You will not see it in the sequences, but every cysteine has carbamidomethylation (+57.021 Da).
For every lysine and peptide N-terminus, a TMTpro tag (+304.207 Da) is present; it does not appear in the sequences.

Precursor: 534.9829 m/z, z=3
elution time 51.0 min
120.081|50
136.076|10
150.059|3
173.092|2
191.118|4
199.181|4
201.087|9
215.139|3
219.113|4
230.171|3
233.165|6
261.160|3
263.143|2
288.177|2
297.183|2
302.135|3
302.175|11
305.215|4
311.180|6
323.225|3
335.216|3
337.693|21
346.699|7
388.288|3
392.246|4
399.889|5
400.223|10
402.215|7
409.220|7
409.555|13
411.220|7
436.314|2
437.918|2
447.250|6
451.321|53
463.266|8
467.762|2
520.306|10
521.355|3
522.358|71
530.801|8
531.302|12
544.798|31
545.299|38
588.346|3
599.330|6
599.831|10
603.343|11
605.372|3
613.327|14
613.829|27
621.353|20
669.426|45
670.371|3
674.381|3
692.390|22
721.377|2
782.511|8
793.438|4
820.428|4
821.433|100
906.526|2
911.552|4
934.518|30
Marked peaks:
| m/z | ion |
|---|---|
| 451.321 | y1 |
| 522.358 | y2 |
| 669.426 | y3 |
| 335.216 | y3^2 |
| 782.511 | y4 |
| 911.552 | y5 |
| 392.246 | b1 |
| 520.306 | b2 |
| 621.353 | b3 |
| 692.390 | b4 |
| 821.433 | b5 |
| 934.518 | b6 |
| 603.343 | b3-H2O |
| 674.381 | b4-H2O |
| 793.438 | a5 |
| 906.526 | a6 |
| 173.092 | int(TA) |
| 191.118 | int(FA-CO) |
| 201.087 | int(AE) |
| 219.113 | int(FA) |
| 233.165 | int(LF-CO) |
| 261.160 | int(LF) |
| 302.135 | int(TAE) |
| 120.081 | imm. F |
| 305.215 | whole tag |
ID: SQTAELFAK [secure]
Calculated monoisotopic mass: 1601.9274 Da
Precursor error: -0.3 ppm
Explained intensity: 60%
From protein: DnaJ heat shock protein family (Hsp40) member C13 (Dnajc13, D4AFX7)
Protein positions: 1878-1886
Organism: Mus musculus
Neutral mass: 1601.927 Da

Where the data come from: Origin (species): Mus musculus. Sample details: extract: streptavidin-enriched biotinylated proteins; fraction: fraction 7. Digestion of the proteins employed trypsin. The experiment used HCD for fragmentation.